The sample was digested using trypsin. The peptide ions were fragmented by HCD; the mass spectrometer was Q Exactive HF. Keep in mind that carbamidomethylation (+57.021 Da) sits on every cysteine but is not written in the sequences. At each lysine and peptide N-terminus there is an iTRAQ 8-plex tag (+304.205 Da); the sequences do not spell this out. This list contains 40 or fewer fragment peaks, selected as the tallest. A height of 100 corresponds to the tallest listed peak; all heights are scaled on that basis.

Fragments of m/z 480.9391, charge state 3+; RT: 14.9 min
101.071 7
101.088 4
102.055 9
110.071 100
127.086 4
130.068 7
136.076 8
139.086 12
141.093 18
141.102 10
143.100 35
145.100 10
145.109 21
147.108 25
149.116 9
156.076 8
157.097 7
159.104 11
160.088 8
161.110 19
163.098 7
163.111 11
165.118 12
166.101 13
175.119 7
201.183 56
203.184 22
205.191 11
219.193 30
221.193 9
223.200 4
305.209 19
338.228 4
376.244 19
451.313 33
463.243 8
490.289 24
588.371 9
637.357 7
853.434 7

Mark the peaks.
- y1, 451.31
- y2, 588.37
- b1, 376.24
- b2, 490.29
- b3, 637.36
- b5, 853.43
- imm. E, 102.06
- imm. H, 110.07
- intact tag, 305.21

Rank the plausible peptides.
ANFSEHK, probability 99%

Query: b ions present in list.
b1, b2, b3 and b5.